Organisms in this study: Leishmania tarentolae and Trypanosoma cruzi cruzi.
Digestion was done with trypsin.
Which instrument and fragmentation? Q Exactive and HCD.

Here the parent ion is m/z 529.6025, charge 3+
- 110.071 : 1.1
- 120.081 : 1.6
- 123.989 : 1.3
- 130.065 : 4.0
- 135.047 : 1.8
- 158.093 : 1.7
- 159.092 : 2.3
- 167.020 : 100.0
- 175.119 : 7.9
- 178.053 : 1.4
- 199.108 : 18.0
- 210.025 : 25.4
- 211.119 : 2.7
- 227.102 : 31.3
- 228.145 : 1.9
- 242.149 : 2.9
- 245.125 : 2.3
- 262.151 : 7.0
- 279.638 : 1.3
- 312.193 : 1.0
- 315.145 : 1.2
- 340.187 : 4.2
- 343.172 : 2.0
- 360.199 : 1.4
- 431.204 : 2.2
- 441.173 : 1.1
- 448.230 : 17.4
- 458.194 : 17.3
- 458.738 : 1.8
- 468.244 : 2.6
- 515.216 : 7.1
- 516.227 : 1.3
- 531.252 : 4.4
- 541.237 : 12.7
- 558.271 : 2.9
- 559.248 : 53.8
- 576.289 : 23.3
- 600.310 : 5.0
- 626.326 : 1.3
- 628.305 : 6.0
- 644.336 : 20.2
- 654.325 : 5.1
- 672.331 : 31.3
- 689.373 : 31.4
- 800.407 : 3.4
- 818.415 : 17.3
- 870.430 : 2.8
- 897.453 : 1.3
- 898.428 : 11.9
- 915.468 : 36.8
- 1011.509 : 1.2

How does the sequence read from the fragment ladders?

For the precursor at m/z 529.6025 in charge state 3+, the neutral mass is 1585.786 Da.

Stepping through the y ions from the C-terminus, beginning from water plus a proton (19.018):
y1 175.119: +156.101 = R
y2 262.151: +87.032 = S
y3 448.230: +186.079 = W
y4 576.289: +128.059 = Q
y5 689.373: +113.084 = L/I
y6 818.415: +129.042 = E
y7 915.468: +97.053 = P
MH+ - last y ion: 671.32 = unidentified residues

For the b series, read from the N-terminus and start from a proton (1.007):
b2 228.145: +227.138 = perhaps A + R, or L/I + N, or Q + V (order unknown)
b3 343.172: +115.027 = D
b5 559.248: +216.076 = perhaps D + T, or E + S (order unknown)
b6 672.331: +113.083 = L/I
b8 898.428: +226.097 = perhaps E + P (order unknown)
b9 1011.509: +113.081 = L/I

Partial sequence: (227.138 Da)D(216.076 Da)LPELQWSR. Any L could be I.

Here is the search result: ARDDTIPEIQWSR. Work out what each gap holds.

227.138 Da is AR, whose residues add up to 227.138.
216.076 Da is DT, whose residues add up to 216.075.
The peptide's calculated mass is 1585.785 Da.

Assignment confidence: 99%
Ions assigned:
m/z 158.09: y1-NH3
m/z 159.09: imm W
m/z 175.12: y1
m/z 199.11: int(PE-CO)
m/z 211.12: b2-NH3
m/z 227.10: int(PE)
m/z 228.15: b2
m/z 242.15: int(IQ)
m/z 245.13: y2-NH3
m/z 262.15: y2
m/z 312.19: int(TIP)
m/z 315.15: int(QW)
m/z 340.19: int(IPE)
m/z 343.17: b3
m/z 431.20: y3-NH3
m/z 441.17: b4-NH3
m/z 448.23: y3
m/z 468.24: int(PEIQ)
m/z 531.25: a5
m/z 541.24: b5-H2O
m/z 559.25: b5
m/z 576.29: y4
m/z 644.34: a6
m/z 654.33: b6-H2O
m/z 672.33: b6
m/z 689.37: y5
m/z 800.41: y6-H2O
m/z 818.42: y6
m/z 870.43: a8
m/z 897.45: y7-H2O
m/z 898.43: b8
m/z 915.47: y7
m/z 1011.51: b9